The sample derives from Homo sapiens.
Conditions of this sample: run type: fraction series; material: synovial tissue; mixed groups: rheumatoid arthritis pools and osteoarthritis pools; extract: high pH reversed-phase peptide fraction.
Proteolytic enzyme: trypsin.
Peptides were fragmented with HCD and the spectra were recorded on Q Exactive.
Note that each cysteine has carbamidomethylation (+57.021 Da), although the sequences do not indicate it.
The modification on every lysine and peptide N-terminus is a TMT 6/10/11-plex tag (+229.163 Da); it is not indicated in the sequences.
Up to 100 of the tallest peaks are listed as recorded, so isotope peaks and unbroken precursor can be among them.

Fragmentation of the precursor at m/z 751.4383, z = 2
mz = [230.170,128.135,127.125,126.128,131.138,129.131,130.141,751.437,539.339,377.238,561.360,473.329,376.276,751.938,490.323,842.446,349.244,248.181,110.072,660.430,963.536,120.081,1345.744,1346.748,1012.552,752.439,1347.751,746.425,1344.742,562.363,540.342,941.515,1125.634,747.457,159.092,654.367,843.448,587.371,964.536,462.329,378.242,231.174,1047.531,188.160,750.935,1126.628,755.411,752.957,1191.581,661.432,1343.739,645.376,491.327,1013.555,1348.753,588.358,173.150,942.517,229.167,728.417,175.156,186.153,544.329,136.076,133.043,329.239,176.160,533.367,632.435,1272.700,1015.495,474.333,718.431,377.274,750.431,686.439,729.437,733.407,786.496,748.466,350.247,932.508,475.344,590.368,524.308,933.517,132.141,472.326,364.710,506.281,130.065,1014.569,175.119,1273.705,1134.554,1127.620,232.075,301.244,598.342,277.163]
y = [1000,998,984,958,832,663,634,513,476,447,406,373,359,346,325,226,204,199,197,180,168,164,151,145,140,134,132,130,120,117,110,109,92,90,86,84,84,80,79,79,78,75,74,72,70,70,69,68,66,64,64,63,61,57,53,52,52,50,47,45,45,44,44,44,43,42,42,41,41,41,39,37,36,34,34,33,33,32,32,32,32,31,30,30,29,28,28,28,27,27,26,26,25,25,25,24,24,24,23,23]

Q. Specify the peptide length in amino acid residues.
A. Length: 9 residues.

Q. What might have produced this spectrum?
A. FLAVSTDYK, probability 0.99

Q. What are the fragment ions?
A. 230.170: intact tag, 128.135: reporter, 127.125: reporter, 126.128: reporter, 131.138: reporter, 129.131: reporter, 130.141: reporter, 751.437: precursor++, 539.339: y2+, 377.238: b1+, 561.360: b3+, 376.276: y1+, 751.938: precursor++ isotope, 490.323: b2+, 842.446: y5+, 349.244: a1+, 660.430: b4+, 963.536: b7+, 120.081: immonium F, 1012.552: y7+, 752.439: precursor++ 2nd isotope, 562.363: b3+ isotope, 540.342: y2+ isotope, 941.515: y6+, 1125.634: y8+, 747.457: b5+, 654.367: y3+, 843.448: y5+ isotope, 964.536: b7+ isotope, 462.329: a2+, 378.242: b1+ isotope, 231.174: intact tag isotope, 1126.628: y8+ isotope, 755.411: y4+, 661.432: b4+ isotope, 491.327: b2+ isotope, 1013.555: y7+ isotope, 942.517: y6+ isotope, 136.076: immonium Y, 533.367: a3+, 632.435: a4+, 748.466: b5+ isotope, 350.247: a1+ isotope, 132.141: reporter isotope

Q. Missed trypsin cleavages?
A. It has none.

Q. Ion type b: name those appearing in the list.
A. b1, b2, b3, b4, b5 and b7.

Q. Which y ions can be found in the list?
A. y1, y2, y3, y4, y5, y6, y7 and y8.